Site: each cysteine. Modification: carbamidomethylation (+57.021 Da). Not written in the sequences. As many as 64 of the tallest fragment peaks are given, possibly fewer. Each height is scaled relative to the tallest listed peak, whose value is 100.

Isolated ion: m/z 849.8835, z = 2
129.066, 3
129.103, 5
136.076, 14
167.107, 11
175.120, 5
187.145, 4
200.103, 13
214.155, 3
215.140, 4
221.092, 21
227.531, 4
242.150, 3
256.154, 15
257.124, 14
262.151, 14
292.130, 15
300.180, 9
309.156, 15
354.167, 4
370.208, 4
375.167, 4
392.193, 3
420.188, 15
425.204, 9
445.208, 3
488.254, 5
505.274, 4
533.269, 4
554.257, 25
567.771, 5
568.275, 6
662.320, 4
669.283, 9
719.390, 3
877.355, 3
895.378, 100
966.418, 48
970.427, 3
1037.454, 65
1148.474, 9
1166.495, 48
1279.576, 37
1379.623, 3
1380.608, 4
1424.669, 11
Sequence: YGAQLEAAPEDYESR 0.99
Chemical formula: C73H107N19O28
Theoretical neutral mass: 1697.7533 Da
Bond coverage: 11 of 14
Protein match: Sodium ABC transporter, permease protein (MXAN_6826, Q1CXD0)
Location: 74-88
Species: Myxococcus xanthus
Measured neutral mass: 1697.752 Da
Annotated peaks:
175.120 y1
262.151 y2
554.257 y4
669.283 y5
895.378 y7
966.418 y8
1037.454 y9
1166.495 y10
1279.576 y11
221.092 b2
292.130 b3
420.188 b4
533.269 b5
662.320 b6
392.193 a4
505.274 a5
129.066 GA internal
200.103 AQ internal
214.155 QL-CO internal
242.150 QL internal
257.124 GAQ internal
370.208 GAQL internal
136.076 immonium Y

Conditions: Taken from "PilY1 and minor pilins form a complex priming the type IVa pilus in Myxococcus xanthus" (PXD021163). Material from Myxococcus xanthus DK 1622 was analysed. Experimental condition: strain: DK1622 derivative. Proteins were proteolysed with trypsin. The mass spectrometer used for acquisition was Q Exactive.